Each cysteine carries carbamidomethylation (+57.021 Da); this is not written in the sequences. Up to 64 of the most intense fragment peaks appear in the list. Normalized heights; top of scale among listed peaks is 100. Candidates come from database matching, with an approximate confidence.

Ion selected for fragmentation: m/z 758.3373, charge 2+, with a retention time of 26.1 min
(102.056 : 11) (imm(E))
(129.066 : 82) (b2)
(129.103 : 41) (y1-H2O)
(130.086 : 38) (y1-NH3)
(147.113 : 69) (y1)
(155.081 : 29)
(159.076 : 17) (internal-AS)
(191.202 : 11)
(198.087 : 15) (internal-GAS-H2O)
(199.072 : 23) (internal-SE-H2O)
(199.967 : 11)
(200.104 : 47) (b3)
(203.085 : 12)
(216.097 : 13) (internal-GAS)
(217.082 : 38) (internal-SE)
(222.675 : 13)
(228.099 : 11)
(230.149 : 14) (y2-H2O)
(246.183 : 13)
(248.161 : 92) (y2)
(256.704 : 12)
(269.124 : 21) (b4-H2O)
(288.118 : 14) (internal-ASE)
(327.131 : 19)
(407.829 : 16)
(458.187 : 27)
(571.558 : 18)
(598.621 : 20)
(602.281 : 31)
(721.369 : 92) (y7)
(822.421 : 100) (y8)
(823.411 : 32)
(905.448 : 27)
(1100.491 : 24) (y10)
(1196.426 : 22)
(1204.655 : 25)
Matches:
* AGASEMM[Oxidation]TGSTEVTK [60%]
* AGASEM[Oxidation]MTGSTEVTK [40%]
The doubt is over which residue is modified.
Precursor neutral mass: 1514.660 Da

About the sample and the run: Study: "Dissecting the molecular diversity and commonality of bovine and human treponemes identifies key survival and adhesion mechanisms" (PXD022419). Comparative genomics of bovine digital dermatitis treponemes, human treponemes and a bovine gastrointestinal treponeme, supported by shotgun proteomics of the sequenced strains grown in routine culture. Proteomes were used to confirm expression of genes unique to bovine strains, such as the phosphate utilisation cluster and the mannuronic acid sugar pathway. Experimental condition: material: cell pellet. Proteolysis: trypsin. Spectra were acquired on Q Exactive.